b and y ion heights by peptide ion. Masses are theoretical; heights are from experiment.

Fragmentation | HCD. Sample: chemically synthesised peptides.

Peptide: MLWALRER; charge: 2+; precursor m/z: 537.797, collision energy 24
x 175.119 | rel_int 86 | ion y1,
x 245.132 | rel_int 30 | ion b2,
x 304.162 | rel_int 11 | ion y2,
x 415.735 | rel_int 53 | ion y6++,
x 431.211 | rel_int 9 | ion b3,
x 472.277 | rel_int 9 | ion y7++,
x 502.248 | rel_int 7 | ion b4,
x 644.384 | rel_int 9 | ion y5,
x 830.463 | rel_int 22 | ion y6,
x 900.476 | rel_int 100 | ion b7

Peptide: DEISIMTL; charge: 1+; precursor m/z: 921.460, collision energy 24
x 233.150 | rel_int 18 | ion y2,
x 245.077 | rel_int 28 | ion b2,
x 358.161 | rel_int 39 | ion b3,
x 364.190 | rel_int 16 | ion y3,
x 445.193 | rel_int 45 | ion b4,
x 564.306 | rel_int 17 | ion y5,
x 689.317 | rel_int 97 | ion b6,
x 790.365 | rel_int 100 | ion b7

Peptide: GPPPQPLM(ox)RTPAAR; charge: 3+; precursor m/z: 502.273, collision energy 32
x 155.081 | rel_int 38 | ion b2,
x 175.119 | rel_int 5 | ion y1,
x 252.134 | rel_int 4 | ion b3,
x 414.246 | rel_int 2 | ion y4,
x 477.246 | rel_int 1 | ion b5,
x 514.787 | rel_int 8 | ion y9++,
x 515.294 | rel_int 4 | ion y5,
x 546.287 | rel_int 1 | ion b10++,
x 578.816 | rel_int 2 | ion y10++,
x 627.343 | rel_int 47 | ion y11++,
x 675.869 | rel_int 100 | ion y12++,
x 1028.567 | rel_int 1 | ion y9

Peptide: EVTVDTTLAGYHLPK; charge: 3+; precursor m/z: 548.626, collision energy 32
x 147.113 | rel_int 13 | ion y1,
x 229.118 | rel_int 38 | ion b2,
x 244.166 | rel_int 82 | ion y2,
x 330.166 | rel_int 8 | ion b3,
x 357.250 | rel_int 20 | ion y3,
x 357.700 | rel_int 8 | ion y6++,
x 393.219 | rel_int 31 | ion y7++,
x 449.761 | rel_int 11 | ion y8++,
x 494.309 | rel_int 6 | ion y4,
x 500.285 | rel_int 15 | ion y9++,
x 550.809 | rel_int 23 | ion y10++,
x 608.322 | rel_int 63 | ion y11++,
x 657.372 | rel_int 8 | ion y5,
x 657.856 | rel_int 14 | ion y12++,
x 708.380 | rel_int 17 | ion y13++,
x 714.393 | rel_int 73 | ion y6,
x 785.430 | rel_int 100 | ion y7,
x 898.515 | rel_int 54 | ion y8,
x 999.562 | rel_int 25 | ion y9,
x 1100.610 | rel_int 9 | ion y10,
x 1215.637 | rel_int 18 | ion y11